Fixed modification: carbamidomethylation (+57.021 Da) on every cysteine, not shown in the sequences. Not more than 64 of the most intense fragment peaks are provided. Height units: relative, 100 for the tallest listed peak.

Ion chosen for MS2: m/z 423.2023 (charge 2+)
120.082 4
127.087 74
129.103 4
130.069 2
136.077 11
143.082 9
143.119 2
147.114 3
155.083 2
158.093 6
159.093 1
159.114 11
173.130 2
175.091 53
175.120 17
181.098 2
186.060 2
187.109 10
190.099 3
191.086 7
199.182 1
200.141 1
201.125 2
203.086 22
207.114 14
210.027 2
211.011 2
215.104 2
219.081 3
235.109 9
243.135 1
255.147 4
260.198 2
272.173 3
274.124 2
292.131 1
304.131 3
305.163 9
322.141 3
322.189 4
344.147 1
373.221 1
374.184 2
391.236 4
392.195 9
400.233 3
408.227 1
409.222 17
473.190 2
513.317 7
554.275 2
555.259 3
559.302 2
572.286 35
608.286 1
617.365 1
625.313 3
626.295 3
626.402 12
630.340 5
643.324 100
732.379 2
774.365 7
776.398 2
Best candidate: AMAYSFR (confidence 0.99)
Chemical formula: C38H56N10O10S
Intensity explained: 62%
Bond coverage: 6 of 6
From protein: Large ribosomal subunit protein bL20 (rplT, Q1Q3Z8)
Observed mass: 844.390 Da
Residues the ladder does not order: none
Ions assigned:
120.082 → immonium F
136.077 → immonium Y
158.093 → y1-NH3
175.091 → a2
175.120 → y1
203.086 → b2
207.114 → internal AY-CO
235.109 → internal AY
274.124 → b3
304.131 → internal AYS-H2O
305.163 → y2-NH3
322.141 → internal AYS
322.189 → y2
392.195 → y3-NH3
409.222 → y3
554.275 → y4-H2O
555.259 → y4-NH3
572.286 → y4
625.313 → y5-H2O
626.295 → y5-NH3
643.324 → y5
774.365 → y6

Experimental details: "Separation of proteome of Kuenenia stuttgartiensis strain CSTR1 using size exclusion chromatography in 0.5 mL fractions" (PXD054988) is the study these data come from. The sample was taken from Candidatus Kuenenia stuttgartensis. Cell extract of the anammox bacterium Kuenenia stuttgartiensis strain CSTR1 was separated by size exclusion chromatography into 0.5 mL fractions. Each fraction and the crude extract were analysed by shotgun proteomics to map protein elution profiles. The protease here was trypsin. For these measurements the instrument was Orbitrap Fusion and fragmentation was done by HCD.